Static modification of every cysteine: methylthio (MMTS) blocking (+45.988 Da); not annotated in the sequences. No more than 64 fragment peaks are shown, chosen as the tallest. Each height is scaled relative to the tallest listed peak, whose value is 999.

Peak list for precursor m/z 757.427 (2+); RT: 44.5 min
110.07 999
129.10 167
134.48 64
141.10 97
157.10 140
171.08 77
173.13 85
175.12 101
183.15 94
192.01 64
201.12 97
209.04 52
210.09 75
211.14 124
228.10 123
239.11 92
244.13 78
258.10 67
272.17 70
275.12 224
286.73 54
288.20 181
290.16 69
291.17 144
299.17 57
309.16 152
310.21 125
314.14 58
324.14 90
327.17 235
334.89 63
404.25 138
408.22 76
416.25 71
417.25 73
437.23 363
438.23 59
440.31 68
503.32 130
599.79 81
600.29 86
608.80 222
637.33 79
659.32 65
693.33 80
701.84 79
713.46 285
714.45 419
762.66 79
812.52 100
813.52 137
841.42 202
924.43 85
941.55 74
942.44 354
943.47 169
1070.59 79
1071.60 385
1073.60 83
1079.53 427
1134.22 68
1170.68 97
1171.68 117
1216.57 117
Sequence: VGSTVEEVPIVIGSK (prob. 99%)
PTMs: none | Calculated mass: 1512.8399 Da | Intensity explained: 17% | Backbone bonds with an ion: 9 of 14 | Protein match: L-glutamate gamma-semialdehyde dehydrogenase (LOC103514504, A0A3Q0J968) | Precursor neutral mass: 1512.839 Da
Fragment annotation: y3 at 291.17 | y4 at 404.25 | y5 at 503.32 | y7 at 713.46 | y8 at 812.52 | y9 at 941.55 | y10 at 1070.59 | b2 at 157.10 | b3 at 244.13 | b4-H2O at 327.17 | a2 at 129.10

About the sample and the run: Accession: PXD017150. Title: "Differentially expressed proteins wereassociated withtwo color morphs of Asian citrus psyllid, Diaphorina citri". The sample analysed here came from Diaphorina citri. Whole psyllids cryoground, TCA/acetone precipitation, urea/TEAB resuspension, DTT reduction, MMTS alkylation, trypsin digestion, MCX SPE cleanup; LC-MS/MS on a Q Exactive. Protease: trypsin. For these measurements the instrument was Q Exactive.